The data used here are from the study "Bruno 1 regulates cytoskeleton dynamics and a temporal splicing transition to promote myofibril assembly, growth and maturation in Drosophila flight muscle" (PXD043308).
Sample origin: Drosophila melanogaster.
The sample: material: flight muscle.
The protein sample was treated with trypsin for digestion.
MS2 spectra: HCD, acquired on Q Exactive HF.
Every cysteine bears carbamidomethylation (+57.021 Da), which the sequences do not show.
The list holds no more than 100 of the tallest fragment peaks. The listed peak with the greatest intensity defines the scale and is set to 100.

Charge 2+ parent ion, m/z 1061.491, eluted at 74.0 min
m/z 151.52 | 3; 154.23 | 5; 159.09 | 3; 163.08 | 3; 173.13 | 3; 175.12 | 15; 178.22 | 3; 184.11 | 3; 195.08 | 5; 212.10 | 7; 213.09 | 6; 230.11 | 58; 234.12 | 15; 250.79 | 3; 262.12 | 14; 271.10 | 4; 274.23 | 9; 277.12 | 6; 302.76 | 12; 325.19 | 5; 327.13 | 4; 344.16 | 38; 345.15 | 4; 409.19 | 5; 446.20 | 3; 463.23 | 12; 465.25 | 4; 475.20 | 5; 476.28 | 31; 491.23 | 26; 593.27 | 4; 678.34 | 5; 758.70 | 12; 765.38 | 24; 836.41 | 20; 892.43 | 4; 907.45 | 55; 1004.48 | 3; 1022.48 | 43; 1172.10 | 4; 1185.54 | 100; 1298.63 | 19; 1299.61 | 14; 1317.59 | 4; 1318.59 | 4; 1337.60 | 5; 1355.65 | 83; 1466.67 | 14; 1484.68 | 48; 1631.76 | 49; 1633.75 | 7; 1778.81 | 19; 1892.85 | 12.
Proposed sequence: TQNFFEGIYDAASSDTSLR (confident)
Share of listed intensity explained: 85%
Cleavages seen: 14 of 18
Protein match: Protein Obscurin (Obsc, A8DYP0)
Position in protein: 801-819
Species: Drosophila melanogaster
Order not shown by the fragments: T1-Q2, S14-D15, T16-L18
Matched peaks: y11+ (1185.54), y13+ (1355.65), b2+ (230.11), y9+ (907.45), y15+ (1631.76), y14+ (1484.68), y10+ (1022.48), b3+ (344.16), y4+ (476.28), b4+ (491.23), y7+ (765.38), y8+ (836.41), y12+ (1298.63), y16+ (1778.81), y1+ (175.12), int NF-CO (234.12), y14-H2O+ (1466.67), int NF (262.12), y17+ (1892.85), a4+ (463.23), b2-H2O+ (212.10), b2-NH3+ (213.09), int FE (277.12), y6+ (678.34), int NFF (409.19), y11++ (593.27), b3-NH3+ (327.13), y10-H2O+ (1004.48)